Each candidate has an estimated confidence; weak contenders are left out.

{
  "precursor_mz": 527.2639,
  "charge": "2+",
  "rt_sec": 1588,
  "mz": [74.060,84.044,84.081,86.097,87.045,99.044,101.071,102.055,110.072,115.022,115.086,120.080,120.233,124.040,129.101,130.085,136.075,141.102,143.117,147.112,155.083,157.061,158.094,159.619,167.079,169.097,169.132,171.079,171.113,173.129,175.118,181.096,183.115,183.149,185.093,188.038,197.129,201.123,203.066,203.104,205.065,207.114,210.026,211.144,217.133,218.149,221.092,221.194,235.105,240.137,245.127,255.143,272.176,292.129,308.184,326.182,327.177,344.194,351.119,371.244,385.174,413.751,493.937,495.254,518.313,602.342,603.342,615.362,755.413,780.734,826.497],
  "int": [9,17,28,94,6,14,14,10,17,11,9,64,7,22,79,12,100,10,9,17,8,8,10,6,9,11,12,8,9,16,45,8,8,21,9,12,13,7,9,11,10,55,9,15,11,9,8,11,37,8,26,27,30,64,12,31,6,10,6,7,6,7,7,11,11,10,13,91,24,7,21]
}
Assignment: AYGM(ox)PFVPR (firm, 99%)
PTMs: oxidation on M4; Monoisotopic mass: 1052.5113 Da; Share of listed intensity explained: 42%; Protein match: Apical junction component 1 homolog (Ajm1, A2AJA9); Location: 351-359; Species: Mus musculus; Order not fixed by the main ion series: A1-Y2
Fragment matches: 120.080 is immonium F, 136.075 is immonium Y, 158.094 is y1-NH3, 175.118 is y1, 207.114 is a2, 235.105 is b2, 255.143 is y2-NH3, 272.176 is y2, 292.129 is b3, 308.184 is y5^2+, 344.194 is PFV internal, 371.244 is y3, 518.313 is y4, 615.362 is y5, 755.413 is y7-CH4SO

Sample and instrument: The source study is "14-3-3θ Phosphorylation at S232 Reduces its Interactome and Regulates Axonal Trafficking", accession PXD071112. Material from Mus musculus was analysed. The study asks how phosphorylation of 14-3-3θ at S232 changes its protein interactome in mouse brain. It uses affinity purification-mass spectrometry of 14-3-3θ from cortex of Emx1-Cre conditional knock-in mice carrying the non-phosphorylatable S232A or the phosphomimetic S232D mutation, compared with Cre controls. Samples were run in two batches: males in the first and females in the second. Recorded for this sample: material: cerebral cortex; genotype: 14-3-3θ S232A knock-in; sex: male; time: 3 months of age; extract: anti-14-3-3θ immunoprecipitation. Protein digestion was performed with trypsin. Recorded with HCD fragmentation (instrument: LTQ Orbitrap Velos).